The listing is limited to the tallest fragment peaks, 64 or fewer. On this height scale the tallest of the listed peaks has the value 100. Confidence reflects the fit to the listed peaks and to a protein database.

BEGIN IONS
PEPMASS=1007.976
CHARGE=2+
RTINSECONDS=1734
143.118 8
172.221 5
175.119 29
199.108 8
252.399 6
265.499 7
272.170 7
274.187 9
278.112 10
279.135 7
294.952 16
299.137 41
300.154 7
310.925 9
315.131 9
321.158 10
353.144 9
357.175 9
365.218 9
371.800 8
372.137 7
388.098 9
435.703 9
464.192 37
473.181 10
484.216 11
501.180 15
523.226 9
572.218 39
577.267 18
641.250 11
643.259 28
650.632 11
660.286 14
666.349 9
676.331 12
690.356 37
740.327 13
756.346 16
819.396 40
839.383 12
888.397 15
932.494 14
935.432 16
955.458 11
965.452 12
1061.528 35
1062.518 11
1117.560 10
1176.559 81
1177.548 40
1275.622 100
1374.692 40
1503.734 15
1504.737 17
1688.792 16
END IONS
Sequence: YYGGAEVVDEIELLC(+57.02)Q(+0.98)R 99%
Mods: carbamidomethylation on C15 and deamidation on Q16; Molecular formula: C88H135N21O31S; Theoretical neutral mass: 2013.9354 Da; Explained intensity: 58%; From protein: Serine hydroxymethyltransferase, mitochondrial (SHMT2, P34897); Position in protein: 105-121; Stretches of unproven order: G3-A5, C15-Q16
Interpreted peaks: 175.12 y1, 278.11 int. YGG, 299.14 a2, 300.15 int. AEV, 315.13 int. GGAE, 357.18 int. GAEV, 464.19 y3, 577.27 y4, 641.25 b6, 690.36 y5, 740.33 b7, 819.40 y6, 839.38 b8, 932.49 y7, 1061.53 y8, 1176.56 y9, 1275.62 y10, 1374.69 y11, 1503.73 y12, 1504.74 y12 iso1, 1688.79 y15

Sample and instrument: The biological source of the sample is Homo sapiens. Protease for the digest: trypsin. Fragmentation method: HCD.